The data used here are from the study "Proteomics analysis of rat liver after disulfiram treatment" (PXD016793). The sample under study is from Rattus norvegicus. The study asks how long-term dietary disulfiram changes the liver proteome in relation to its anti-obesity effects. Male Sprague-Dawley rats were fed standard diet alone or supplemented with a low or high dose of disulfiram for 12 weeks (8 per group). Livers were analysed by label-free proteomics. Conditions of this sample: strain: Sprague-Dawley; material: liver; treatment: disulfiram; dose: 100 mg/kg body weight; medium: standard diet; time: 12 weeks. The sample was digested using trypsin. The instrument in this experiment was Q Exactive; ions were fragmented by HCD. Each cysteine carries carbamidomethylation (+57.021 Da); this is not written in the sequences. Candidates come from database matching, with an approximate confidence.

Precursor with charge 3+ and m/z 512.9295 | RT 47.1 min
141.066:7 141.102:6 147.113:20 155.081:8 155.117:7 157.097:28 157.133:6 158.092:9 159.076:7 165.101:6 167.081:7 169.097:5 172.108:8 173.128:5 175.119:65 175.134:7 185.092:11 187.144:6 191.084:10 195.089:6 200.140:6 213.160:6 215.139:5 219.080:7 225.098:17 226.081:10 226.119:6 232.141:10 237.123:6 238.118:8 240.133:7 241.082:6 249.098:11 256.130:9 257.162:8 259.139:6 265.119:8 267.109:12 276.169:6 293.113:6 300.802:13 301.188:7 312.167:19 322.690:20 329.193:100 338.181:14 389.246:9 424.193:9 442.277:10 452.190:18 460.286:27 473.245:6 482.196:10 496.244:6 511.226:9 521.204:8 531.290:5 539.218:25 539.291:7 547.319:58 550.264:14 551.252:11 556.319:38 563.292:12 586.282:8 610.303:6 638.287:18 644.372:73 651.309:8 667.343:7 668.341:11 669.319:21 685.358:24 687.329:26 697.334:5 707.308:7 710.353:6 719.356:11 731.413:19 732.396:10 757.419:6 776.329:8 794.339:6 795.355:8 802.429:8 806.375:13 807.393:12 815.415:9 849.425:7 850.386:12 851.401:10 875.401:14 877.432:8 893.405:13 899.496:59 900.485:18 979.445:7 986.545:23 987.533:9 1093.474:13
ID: VGGAEHSPASPSALTR (prob. 99%)
Modified residues: none | Precursor mass error: -1.7 ppm | Explained intensity: 36% | Bond coverage: 12 of 15 | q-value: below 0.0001 | Order taken from the database: G3-H6
Peaks accounted for: 644.372 (y6); 175.119 (y1); 899.496 (y9); 547.319 (y5); 157.097 (b2); 460.286 (y4); 322.690 (y6^2); 731.413 (y7); 638.287 (b7); 875.401 (b10-H2O); 806.375 (b9); 893.405 (b10); 719.356 (y15^2); 551.252 (b6); 442.277 (y4-H2O); 389.246 (y3); 158.092 (y1-NH3); 256.130 (int. SPA); 238.118 (int. SPA-H2O); 802.429 (y8); 259.139 (y2-NH3); 710.353 (y15-H2O^2); 276.169 (y2)